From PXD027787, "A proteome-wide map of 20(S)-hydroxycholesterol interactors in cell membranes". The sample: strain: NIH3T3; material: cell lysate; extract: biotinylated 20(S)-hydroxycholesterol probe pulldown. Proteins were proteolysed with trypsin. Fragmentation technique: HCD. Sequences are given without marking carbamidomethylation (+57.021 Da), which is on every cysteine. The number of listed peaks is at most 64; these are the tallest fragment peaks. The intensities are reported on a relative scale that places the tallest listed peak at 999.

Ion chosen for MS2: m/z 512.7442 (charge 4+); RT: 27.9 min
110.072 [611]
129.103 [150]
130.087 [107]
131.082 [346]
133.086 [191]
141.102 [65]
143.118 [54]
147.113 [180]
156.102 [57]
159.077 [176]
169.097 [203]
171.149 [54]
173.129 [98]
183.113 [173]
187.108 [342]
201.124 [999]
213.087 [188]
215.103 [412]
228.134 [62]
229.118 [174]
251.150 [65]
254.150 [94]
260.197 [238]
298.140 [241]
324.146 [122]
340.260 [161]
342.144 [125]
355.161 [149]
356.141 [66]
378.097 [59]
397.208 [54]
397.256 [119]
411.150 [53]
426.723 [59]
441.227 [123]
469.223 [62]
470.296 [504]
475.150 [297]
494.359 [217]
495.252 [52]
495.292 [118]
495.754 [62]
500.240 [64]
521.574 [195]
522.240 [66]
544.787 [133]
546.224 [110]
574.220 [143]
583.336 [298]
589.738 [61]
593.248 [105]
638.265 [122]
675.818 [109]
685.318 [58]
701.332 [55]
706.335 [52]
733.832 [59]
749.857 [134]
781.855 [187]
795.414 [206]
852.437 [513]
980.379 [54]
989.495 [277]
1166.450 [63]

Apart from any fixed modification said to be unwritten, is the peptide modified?
Yes, it carries oxidation on M8.

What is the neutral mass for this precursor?
The value is 2046.948 Da, the product of (m/z − 1.00728) and 4.

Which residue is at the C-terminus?
K (lysine).

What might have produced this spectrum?
VDISAPDM[Oxidation]DVHGPDWHLK
Est. probability: 0.99
Alternatives: none found

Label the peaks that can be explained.
147.113 [y1]; 260.197 [y2]; 397.256 [y3]; 583.336 [y4]; 795.414 [y6]; 852.437 [y7]; 426.723 [y7²⁺]; 989.495 [y8]; 495.252 [y8²⁺]; 544.787 [y9²⁺]; 675.818 [y11²⁺]; 781.855 [y13²⁺]; 521.574 [y13³⁺]; 215.103 [b2]; 129.103 [y1-H2O]; 130.087 [y1-NH3]; 749.857 [y13-CH4SO²⁺]; 397.208 [b4-H2O]; 187.108 [a2]; 378.097 [int(DM[Oxidation]D)]; 475.150 [int(PDM[Oxidation]D)]; 574.220 [int(PDM[Oxidation]DV)]; 110.072 [immonium H]; 495.754 [y8²⁺ 13C]

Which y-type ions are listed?
y1, y2, y3, y4, y6, y7, y8, y9, y11 and y13.

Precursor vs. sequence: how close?
The deviation from the calculated m/z of 512.7440 is +0.4 ppm.

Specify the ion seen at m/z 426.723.
The m/z 426.723 peak is y7²⁺, meaning the last 7 residues (GPDWHLK), charge 2+.

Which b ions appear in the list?
b2.